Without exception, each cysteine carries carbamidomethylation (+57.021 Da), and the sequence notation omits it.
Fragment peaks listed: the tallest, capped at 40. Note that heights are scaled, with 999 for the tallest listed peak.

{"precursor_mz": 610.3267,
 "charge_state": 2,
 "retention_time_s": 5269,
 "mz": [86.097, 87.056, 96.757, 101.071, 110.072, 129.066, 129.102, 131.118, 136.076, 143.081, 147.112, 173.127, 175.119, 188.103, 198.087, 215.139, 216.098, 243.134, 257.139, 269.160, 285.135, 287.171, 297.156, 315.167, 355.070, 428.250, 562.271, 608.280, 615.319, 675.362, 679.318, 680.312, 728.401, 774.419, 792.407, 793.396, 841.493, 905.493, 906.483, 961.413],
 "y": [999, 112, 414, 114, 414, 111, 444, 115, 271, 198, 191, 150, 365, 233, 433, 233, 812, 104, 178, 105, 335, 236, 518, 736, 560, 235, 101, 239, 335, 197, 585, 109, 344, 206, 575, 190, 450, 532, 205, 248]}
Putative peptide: NTVLIASM[+15.9949]QAR
P(correct): 0.99
PTMs: oxidation on M8
Mass error: -0.2 ppm
Intensity explained: 61%
Cleavages seen: 6 of 10
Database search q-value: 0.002
Protein: Dolichyl-diphosphooligosaccharide--protein glycosyltransferase 48 kDa subunit (TRIADDRAFT_37905, B3S0A3)
Residues: 225-235
Order not shown by the fragments: N1-T2, S7-A10
Fragment annotation: 86.097 immonium L/I, 216.098 b2, 315.167 b3, 679.318 y6, 792.407 y7, 905.493 y8, 297.156 b3-H2O, 841.493 y8-CH4SO, 198.087 b2-H2O, 175.119 y1, 728.401 y7-CH4SO, 615.319 y6-CH4SO, 608.280 y5, 287.171 a3, 428.250 b4, 188.103 a2, 101.071 immonium Q, 87.056 a1

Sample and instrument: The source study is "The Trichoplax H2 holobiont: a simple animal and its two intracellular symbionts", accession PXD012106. Sample species: Trichoplax sp. H2. Digestion: trypsin. The measurements used Q Exactive as the mass spectrometer and HCD for fragmentation.